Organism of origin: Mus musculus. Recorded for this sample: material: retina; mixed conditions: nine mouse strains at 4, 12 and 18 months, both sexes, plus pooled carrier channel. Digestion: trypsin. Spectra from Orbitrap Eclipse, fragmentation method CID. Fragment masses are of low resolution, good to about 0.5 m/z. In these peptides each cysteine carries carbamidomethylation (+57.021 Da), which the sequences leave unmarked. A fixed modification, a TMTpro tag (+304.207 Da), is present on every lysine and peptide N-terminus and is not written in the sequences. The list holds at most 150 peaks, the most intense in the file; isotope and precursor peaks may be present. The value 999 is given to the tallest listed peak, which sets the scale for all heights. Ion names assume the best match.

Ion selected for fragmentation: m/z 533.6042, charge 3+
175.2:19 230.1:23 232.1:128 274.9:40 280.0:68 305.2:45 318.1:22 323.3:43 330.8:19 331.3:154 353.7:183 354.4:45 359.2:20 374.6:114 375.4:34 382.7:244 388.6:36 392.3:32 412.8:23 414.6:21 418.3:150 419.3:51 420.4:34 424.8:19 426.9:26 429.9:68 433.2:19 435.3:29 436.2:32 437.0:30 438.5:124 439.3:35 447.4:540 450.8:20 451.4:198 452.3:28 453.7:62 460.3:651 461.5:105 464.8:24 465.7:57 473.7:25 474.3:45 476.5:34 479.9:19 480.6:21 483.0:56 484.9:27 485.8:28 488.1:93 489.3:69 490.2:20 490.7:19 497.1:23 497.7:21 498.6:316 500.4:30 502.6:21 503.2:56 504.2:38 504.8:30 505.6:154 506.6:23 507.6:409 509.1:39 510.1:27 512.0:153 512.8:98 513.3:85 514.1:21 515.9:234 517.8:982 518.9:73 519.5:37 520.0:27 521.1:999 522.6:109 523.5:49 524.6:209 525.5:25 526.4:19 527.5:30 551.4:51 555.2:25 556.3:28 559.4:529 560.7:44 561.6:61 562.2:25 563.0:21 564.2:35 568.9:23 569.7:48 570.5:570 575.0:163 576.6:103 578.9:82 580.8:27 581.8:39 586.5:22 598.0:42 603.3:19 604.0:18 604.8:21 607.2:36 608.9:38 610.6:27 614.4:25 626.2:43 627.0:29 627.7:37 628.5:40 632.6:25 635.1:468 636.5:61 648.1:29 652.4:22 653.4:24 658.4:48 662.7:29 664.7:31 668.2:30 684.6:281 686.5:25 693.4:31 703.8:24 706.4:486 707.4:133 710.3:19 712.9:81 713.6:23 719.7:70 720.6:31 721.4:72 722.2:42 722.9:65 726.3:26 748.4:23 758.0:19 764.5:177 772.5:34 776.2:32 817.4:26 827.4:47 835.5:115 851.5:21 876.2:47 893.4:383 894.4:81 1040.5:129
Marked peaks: 232.1 y2 +GR | 331.3 y3 +V | 460.3 y4 +E | 559.4 y5 +V | 706.4 y6 +F | 353.7 y6²⁺ | 835.5 y7 +E | 418.3 y7²⁺ | 392.3 b1 +S | 764.5 b4 +ENE | 893.4 b5 +E | 447.4 b5²⁺ | 1040.5 b6 +F | 521.1 b6²⁺ | 570.5 b7²⁺ +V | 635.1 b8²⁺ +E | 684.6 b9²⁺ +V | 712.9 b10²⁺ +G | 438.5 b5-H2O²⁺ | 512.0 b6-H2O²⁺ | 461.5 y4 13C | 707.4 y6 13C | 894.4 b5 13C
Interpretation: SENEEFVEVGR
Conf.: high
Precursor error: -0.1 ppm
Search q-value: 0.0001
Protein match: cAMP-dependent protein kinase type I-alpha regulatory subunit (Prkar1a, Q9DBC7)
Position in protein: 307-317
Organism: Mus musculus
Residues the ladder does not order: E2-E4